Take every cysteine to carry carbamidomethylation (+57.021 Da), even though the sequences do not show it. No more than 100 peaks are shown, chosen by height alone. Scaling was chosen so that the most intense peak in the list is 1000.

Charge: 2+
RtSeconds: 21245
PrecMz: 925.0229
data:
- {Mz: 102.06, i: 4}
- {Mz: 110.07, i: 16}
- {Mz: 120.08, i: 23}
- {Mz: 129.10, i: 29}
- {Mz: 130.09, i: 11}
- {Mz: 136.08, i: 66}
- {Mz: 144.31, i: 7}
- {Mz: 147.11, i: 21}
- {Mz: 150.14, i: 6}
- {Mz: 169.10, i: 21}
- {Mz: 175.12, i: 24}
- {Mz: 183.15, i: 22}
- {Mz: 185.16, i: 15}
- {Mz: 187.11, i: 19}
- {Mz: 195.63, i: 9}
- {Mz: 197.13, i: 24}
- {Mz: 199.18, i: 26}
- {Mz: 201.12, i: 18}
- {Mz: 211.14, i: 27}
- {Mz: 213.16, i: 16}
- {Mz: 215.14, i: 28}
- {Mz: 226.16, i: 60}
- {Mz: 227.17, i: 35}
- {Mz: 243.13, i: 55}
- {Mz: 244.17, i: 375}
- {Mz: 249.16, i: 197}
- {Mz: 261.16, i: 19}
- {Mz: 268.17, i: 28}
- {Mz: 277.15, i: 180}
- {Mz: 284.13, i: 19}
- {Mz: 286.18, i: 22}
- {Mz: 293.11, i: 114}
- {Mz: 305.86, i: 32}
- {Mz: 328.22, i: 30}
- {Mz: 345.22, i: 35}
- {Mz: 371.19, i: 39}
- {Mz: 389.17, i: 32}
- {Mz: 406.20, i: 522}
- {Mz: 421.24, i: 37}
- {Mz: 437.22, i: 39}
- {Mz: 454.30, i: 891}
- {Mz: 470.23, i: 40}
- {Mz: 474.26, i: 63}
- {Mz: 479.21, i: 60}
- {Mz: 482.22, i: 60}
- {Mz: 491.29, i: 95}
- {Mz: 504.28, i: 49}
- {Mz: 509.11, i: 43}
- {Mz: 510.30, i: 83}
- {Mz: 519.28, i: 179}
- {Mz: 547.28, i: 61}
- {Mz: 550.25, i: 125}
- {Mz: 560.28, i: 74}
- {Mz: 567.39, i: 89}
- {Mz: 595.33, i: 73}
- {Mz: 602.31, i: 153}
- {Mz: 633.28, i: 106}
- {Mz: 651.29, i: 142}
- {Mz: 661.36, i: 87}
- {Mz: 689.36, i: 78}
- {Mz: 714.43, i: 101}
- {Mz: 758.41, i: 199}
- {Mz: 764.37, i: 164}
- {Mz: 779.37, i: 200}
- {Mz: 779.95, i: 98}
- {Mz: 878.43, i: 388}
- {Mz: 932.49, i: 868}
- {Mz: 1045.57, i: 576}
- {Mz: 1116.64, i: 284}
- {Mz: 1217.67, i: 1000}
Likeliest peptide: IYELLTALDSYIPLPK [99%]
Modified residues: none | Precursor error: +1.5 ppm | Intensity explained: 58% | Bond coverage: 10 of 15 | Precursor neutral mass: 1848.031 Da | Order not shown by the fragments: I1-Y2, L8-Y11, P13-L14
Ion assignments: 147.11 y1 | 244.17 y2 | 454.30 y4 | 567.39 y5 | 1045.57 y9 | 1116.64 y10 | 1217.67 y11 | 277.15 b2 | 406.20 b3 | 519.28 b4 | 129.10 y1-H2O | 130.09 y1-NH3 | 226.16 y2-H2O | 249.16 a2 | 491.29 a4 | 183.15 internal IP-CO | 197.13 internal LT-H2O | 199.18 internal LL-CO | 211.14 internal IP | 215.14 internal LT | 227.17 internal LL | 243.13 internal EL | 268.17 internal LTA-H2O | 286.18 internal LTA | 293.11 internal YE | 328.22 internal LLT | 479.21 internal LDSY | 102.06 imm(E) | 136.08 imm(Y)

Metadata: Species listed for the study: Homo sapiens and Toxoplasma gondii RH. Experimental condition: strain: RH AP2XII-1 mAID / AP2XI-2 mAID; material: infected human foreskin fibroblast cells; genotype: AP2XII-1 and AP2XI-2 conditional double knockdown (auxin-inducible degron); treatment: indole-3-acetic acid (AP2 depletion); time: 48 h; medium: DMEM with 10% fetal bovine serum. Peptides were generated by digestion with trypsin. Acquired on Q Exactive HF.